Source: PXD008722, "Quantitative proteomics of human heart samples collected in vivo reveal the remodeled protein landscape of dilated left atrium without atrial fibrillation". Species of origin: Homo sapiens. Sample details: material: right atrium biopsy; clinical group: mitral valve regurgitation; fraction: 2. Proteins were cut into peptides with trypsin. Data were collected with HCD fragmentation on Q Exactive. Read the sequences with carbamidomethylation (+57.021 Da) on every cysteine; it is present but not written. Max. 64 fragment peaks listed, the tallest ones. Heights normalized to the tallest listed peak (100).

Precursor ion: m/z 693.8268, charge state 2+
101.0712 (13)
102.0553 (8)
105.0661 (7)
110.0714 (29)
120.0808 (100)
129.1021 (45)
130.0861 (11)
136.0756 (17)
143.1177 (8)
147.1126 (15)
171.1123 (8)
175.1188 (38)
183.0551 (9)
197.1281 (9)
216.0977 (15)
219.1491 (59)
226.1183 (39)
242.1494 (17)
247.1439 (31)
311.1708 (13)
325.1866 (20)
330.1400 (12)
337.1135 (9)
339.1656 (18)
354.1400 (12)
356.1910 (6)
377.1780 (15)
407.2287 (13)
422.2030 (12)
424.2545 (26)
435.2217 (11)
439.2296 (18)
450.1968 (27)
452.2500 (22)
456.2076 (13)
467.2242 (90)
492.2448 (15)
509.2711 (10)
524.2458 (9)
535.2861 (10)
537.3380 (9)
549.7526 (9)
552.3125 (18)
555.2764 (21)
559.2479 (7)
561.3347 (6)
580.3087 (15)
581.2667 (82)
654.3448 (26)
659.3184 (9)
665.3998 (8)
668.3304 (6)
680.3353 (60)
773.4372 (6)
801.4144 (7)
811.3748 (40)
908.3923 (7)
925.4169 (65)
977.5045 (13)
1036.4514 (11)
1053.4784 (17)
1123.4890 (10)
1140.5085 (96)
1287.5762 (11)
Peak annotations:
175.1188  y1
377.1780  y3
524.2458  y4
581.2667  y5
680.3353  y6
811.3748  y7
925.4169  y8
1053.4784  y9
1140.5085  y10
1287.5762  y11
247.1439  b2
908.3923  y8-NH3
1036.4514  y9-NH3
1123.4890  y10-NH3
559.2479  b5-NH3
219.1491  a2
216.0977  int. SQ
330.1400  int. SQN
101.0712  Q immonium
120.0808  F immonium
Likeliest peptide: VFSQNMVGFSDR
Confidence: confident
Other contenders: n/a
Intensity explained: 49%
Bond coverage: 10 of 11
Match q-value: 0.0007
Taxon: Homo sapiens
Order taken from the database: S10-D11